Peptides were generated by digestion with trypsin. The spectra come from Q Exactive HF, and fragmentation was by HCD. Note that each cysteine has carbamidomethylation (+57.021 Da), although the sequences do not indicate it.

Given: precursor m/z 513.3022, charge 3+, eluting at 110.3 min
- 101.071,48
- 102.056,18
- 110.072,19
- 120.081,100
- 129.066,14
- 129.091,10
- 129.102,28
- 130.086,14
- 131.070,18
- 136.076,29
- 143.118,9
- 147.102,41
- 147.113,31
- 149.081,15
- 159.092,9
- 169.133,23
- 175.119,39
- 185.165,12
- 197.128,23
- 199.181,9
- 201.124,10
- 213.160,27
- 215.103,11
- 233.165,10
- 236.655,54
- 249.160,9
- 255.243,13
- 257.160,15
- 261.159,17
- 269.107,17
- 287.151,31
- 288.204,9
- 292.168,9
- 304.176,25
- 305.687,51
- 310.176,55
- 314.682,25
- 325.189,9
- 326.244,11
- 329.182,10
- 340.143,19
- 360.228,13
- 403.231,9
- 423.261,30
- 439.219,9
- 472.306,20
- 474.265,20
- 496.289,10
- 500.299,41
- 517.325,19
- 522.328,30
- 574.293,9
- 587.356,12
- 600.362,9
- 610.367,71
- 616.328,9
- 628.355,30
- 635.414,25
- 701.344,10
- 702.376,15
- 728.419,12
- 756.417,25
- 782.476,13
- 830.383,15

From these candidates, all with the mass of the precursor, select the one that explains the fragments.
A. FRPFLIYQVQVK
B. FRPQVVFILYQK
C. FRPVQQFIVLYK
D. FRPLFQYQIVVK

Candidate C: FRPVQQFIVLYK.

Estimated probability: 99%
Peak annotations:
ion	m/z
immonium Q	101.071
immonium F	120.081
y1-H2O	129.102
y1-NH3	130.086
immonium Y	136.076
y1	147.113
b2-NH3	287.151
y2-H2O	292.168
b2	304.176
y2	310.176
b5++	314.682
internal PVQ	325.189
internal IVL	326.244
internal FIV	360.228
y3	423.261
a4	472.306
b4	500.299
y4	522.328
a5	600.362
b5	628.355
y5	635.414
a6	728.419
b6	756.417
y6	782.476
Apparently also in the isolation window: MHAFTLEVPPLQR [z=3] - y1 175.119, b2 269.107, b3 340.143, y5 610.367, b6 701.344, b7 830.383